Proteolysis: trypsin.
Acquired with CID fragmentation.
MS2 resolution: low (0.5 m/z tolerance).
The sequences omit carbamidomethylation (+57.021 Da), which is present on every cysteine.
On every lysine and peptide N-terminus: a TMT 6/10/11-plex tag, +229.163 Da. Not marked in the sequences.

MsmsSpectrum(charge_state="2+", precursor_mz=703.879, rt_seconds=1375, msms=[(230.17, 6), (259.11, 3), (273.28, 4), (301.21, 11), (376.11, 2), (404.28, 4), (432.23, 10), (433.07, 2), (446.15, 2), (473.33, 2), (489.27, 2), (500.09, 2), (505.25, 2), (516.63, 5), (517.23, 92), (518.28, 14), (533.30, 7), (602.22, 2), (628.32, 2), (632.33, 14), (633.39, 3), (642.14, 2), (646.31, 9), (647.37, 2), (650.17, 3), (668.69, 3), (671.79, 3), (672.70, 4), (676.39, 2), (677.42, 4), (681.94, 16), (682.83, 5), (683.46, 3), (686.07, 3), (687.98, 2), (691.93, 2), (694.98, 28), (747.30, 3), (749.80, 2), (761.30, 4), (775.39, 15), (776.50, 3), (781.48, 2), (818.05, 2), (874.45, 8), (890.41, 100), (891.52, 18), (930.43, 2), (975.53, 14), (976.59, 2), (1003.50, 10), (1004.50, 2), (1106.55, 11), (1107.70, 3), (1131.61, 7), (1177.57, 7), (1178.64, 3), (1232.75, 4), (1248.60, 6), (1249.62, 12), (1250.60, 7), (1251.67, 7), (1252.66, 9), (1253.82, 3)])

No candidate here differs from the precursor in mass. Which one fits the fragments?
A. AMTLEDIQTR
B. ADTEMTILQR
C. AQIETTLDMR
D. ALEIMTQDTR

AMTLEDIQTR, option A.

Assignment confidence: very strong
Peak labels: 890.41 -> b6; 517.23 -> y4; 694.98 -> prec-H2O++; 891.52 -> b6 isotope; 775.39 -> b5; 975.53 -> y8; 632.33 -> y5; 518.28 -> y4 isotope; 1106.55 -> y9; 301.21 -> b1; 1003.50 -> b7; 432.23 -> b2; 646.31 -> b4; 874.45 -> y7; 1131.61 -> b8; 533.30 -> b3; 761.30 -> y6; 1232.75 -> b9; 273.28 -> a1; 633.39 -> y5 isotope; 776.50 -> b5 isotope; 1107.70 -> y9 isotope; 259.11 -> y2-NH3; 647.37 -> b4 isotope; 628.32 -> b4-H2O; 1004.50 -> b7 isotope; 976.59 -> y8 isotope; 433.07 -> b2 isotope; 505.25 -> a3